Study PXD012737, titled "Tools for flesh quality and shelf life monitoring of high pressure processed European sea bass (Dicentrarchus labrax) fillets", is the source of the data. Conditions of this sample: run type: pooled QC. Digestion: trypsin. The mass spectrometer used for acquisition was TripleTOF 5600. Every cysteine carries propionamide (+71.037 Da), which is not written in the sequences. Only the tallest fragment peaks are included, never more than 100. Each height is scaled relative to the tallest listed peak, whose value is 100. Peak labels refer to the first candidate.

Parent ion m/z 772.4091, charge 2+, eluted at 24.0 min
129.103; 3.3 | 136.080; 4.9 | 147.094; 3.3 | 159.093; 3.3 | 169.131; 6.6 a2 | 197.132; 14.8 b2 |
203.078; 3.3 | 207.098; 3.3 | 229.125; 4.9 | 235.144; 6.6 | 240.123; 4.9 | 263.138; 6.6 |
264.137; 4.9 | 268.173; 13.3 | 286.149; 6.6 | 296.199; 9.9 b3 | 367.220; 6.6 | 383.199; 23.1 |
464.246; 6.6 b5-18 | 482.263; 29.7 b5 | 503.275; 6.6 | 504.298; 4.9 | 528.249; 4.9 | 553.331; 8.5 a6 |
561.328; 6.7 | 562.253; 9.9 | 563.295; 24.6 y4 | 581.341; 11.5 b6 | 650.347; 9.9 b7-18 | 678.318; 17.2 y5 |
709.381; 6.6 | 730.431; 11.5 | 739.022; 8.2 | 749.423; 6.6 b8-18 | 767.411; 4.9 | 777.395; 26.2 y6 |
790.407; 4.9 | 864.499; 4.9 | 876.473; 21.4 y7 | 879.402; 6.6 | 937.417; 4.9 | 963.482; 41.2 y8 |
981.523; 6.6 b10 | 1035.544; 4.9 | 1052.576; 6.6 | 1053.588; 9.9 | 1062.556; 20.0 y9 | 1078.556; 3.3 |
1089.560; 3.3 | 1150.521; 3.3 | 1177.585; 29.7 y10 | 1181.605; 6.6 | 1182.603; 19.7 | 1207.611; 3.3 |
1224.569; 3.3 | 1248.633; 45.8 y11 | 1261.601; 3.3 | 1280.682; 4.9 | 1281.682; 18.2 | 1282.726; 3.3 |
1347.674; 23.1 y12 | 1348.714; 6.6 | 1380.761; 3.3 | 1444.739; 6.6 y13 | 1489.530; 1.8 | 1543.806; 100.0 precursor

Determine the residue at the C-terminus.
Arginine [R].

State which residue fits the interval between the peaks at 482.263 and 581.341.
The gap amounts to 99.078; the matching residue is valine (V) at residue mass 99.068.

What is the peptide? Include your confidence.
* VPVADVSVVDLTCR 0.99

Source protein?
Glyceraldehyde-3-phosphate dehydrogenase (gapdhs, A0A8C4DAI2), residues 275 to 288.

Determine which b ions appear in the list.
b2, b3, b5, b6 and b10.